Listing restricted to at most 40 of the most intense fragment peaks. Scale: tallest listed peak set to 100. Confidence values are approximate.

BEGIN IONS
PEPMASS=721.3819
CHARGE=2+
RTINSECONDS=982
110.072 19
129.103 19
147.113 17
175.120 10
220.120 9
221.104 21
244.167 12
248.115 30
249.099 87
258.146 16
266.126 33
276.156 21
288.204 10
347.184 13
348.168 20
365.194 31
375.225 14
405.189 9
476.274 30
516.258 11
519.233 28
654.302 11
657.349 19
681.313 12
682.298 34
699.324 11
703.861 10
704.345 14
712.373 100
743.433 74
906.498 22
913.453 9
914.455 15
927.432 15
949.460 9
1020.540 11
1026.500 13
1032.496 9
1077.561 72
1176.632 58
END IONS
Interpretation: QHVGNYPGITVEK (prob. 0.99)
Modifications: none
Monoisotopic mass: 1440.7361 Da
Error: +9.1 ppm
Matched intensity: 83%
Protein: Ferrous iron transport protein B (feoB, Q728N2)
Organism: Nitratidesulfovibrio vulgaris
Neutral mass: 1440.749 Da
Peak labels: 110.072 (imm. H), 129.103 (y1-H2O), 147.113 (y1), 248.115 (b2-H2O), 249.099 (b2-NH3), 258.146 (y2-H2O), 266.126 (b2), 276.156 (y2), 347.184 (b3-H2O), 348.168 (b3-NH3), 365.194 (b3), 375.225 (y3), 405.189 (b4-NH3), 476.274 (y4), 519.233 (b5-NH3), 657.349 (y12(2+)), 681.313 (b6-H2O), 682.298 (b6-NH3), 699.324 (b6), 712.373 (prec-H2O(2+)), 743.433 (y7), 906.498 (y8), 949.460 (b9-NH3), 1020.540 (y9), 1077.561 (y10), 1176.632 (y11)

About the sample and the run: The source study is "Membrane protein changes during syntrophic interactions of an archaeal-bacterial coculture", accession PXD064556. The study covers Nitratidesulfovibrio vulgaris str. Hildenborough and Methanococcus maripaludis S2. The study examines how membrane proteins change when the methanogenic archaeon Methanococcus maripaludis grows in syntrophic coculture with the bacterium Desulfovibrio vulgaris. Monocultures of each partner and cocultures were grown anaerobically in CCMA medium to stationary phase, in 5 biological replicates each, and analysed by label-free proteomics. The proteins underwent trypsin digestion. The mass spectrometer used was Orbitrap Exploris 480, with HCD as the fragmentation method.